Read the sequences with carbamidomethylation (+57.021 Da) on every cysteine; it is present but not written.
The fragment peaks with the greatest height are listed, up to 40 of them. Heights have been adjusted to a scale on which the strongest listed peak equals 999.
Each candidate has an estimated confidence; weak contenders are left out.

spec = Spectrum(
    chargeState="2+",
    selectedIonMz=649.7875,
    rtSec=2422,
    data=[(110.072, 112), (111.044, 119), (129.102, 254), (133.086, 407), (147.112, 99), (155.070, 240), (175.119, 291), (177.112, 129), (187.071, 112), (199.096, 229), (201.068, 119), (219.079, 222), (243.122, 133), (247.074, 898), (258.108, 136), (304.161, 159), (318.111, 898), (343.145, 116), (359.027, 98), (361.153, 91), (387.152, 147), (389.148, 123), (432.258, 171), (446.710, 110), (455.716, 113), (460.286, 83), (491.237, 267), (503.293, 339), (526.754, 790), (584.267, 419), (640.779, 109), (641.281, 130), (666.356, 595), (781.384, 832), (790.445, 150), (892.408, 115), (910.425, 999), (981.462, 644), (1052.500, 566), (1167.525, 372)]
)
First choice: MDAAEDYAKER [confident]
Elemental formula: C53H83N15O21S | Calculated mass: 1297.5609 Da | Explained intensity: 81% | Cleavages seen: 10 of 10 | Protein match: Aspartate--tRNA ligase, cytoplasmic (DARS1, P14868) | Residues: 18-28 | Species: Homo sapiens | Observed mass: 1297.560 Da | Order not fixed by the main ion series: none
Peaks accounted for:
175.119 y1
187.071 int. DA
219.079 a2
247.074 b2
258.108 int. DAA
304.161 y2
318.111 b3
361.153 a4
387.152 int. DAAE
389.148 b4
432.258 y3
446.710 y7-H2O^2+
455.716 y7^2+
491.237 y8^2+
503.293 y4
526.754 y9^2+
584.267 y10^2+
640.779 precursor-H2O^2+
641.281 precursor-H2O^2+ isotope
666.356 y5
781.384 y6
892.408 y7-H2O
910.425 y7
981.462 y8
1052.500 y9
1167.525 y10

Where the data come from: Organism(s): Homo sapiens. Spectra were acquired by HCD fragmentation.